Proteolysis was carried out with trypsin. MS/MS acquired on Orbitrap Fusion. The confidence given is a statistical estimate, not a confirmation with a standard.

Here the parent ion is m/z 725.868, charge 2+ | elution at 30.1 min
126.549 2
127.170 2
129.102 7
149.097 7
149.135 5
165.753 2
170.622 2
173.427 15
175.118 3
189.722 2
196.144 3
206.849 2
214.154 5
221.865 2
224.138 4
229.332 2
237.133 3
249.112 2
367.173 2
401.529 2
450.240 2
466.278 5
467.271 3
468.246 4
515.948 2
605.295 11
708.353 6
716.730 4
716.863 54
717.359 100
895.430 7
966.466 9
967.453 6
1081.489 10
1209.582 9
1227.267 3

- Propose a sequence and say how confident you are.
  QLKDAGQEDKYR
ID confidence: firm, 99%

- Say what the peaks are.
  175.118: y1
214.154: a2
224.138: b2-H2O
466.278: y3
468.246: b4-NH3
605.295: y10++
716.863: precursor-H2O++
717.359: precursor-NH3++
895.430: y7
966.466: y8
967.453: b9-H2O
1081.489: y9
1209.582: y10

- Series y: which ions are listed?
  y1, y3, y7, y8, y9 and y10.

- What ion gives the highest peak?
  m/z 717.359 is precursor-NH3++: the whole peptide after loss of ammonia.